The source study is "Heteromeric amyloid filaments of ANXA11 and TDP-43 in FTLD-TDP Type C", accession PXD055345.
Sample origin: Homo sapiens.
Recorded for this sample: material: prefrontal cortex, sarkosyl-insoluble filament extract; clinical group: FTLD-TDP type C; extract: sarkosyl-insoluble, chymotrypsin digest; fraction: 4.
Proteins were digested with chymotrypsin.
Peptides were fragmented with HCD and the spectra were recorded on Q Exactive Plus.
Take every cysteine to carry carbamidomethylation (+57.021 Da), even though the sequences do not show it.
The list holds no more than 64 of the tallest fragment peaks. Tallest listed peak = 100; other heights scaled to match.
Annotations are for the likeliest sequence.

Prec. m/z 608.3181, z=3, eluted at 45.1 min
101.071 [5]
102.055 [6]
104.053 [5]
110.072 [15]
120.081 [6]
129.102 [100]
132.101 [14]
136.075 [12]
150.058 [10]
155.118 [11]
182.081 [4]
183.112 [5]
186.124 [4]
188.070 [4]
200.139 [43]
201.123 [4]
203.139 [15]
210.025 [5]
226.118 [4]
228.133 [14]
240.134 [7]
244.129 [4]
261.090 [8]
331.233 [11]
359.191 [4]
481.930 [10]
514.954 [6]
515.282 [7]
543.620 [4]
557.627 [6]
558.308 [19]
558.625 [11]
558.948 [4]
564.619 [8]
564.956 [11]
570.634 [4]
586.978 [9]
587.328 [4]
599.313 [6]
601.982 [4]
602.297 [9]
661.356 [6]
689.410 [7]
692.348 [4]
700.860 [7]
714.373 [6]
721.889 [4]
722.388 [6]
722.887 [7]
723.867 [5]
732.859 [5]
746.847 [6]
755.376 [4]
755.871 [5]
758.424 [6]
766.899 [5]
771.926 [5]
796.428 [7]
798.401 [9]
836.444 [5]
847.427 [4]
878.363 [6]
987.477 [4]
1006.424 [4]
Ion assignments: 132.101 is y1 | 203.139 is y2 | 331.233 is y3 | 689.410 is y7 | 798.401 is y14²⁺ | 228.133 is b2 | 602.297 is b5 | 878.363 is b7 | 1006.424 is b8 | 746.847 is b13²⁺ | 200.139 is a2 | 586.978 is precursor-CH4SO³⁺ | 359.191 is internal-STAV | 101.071 is Imm-Q | 102.055 is Imm-E | 104.053 is Imm-M
Proposed sequence: NLDKMM[Oxidation]EQKSTAVKAL
Est. probability: 80%
Lower-ranked matches: NLDKM[Oxidation]MEQKSTAVKAL, probability 15%